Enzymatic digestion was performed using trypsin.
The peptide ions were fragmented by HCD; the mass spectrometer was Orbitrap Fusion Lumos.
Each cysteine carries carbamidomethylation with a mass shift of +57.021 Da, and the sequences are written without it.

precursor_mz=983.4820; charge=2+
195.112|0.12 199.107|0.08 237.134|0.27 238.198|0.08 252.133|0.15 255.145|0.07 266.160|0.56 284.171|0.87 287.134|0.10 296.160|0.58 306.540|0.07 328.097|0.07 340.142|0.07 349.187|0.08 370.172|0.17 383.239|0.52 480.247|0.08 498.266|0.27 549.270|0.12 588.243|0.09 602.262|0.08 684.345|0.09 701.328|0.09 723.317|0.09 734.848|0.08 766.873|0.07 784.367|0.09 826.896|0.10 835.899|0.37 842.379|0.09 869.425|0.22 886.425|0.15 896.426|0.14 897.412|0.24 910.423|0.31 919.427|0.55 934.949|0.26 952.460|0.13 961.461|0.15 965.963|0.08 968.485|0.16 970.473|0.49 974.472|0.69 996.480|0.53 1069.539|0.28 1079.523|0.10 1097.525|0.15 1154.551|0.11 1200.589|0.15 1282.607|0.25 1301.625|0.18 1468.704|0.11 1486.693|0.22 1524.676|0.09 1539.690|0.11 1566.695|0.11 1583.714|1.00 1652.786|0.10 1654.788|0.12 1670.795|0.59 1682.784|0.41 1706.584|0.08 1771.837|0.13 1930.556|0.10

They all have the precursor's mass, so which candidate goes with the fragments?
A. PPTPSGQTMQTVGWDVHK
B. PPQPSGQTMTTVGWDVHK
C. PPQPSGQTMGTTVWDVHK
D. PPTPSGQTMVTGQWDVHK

(D)

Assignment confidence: 99%
Annotated peaks:
195.112	b2
199.107	int(PT)
237.134	int(VH)
266.160	y2-H2O
284.171	y2
287.134	int(GQT)
296.160	b3
370.172	int(PSGQ)
383.239	y3
480.247	b5
498.266	y4
602.262	int(PSGQTM)
684.345	y5
734.848	y13-H2O^2
826.896	y15-H2O^2
835.899	y15^2
869.425	y7
886.425	y16^2
897.412	b9
910.423	b17^2
934.949	y17^2
952.460	y8-H2O
968.485	a10
970.473	y8
974.472	p-H2O^2
996.480	b10
1069.539	y9
1079.523	b11-H2O
1097.525	b11
1154.551	b12
1200.589	y10
1282.607	b13
1301.625	y11
1566.695	b15-NH3
1583.714	b15
1652.786	y15-H2O
1654.788	a16
1670.795	y15
1682.784	b16
1771.837	y16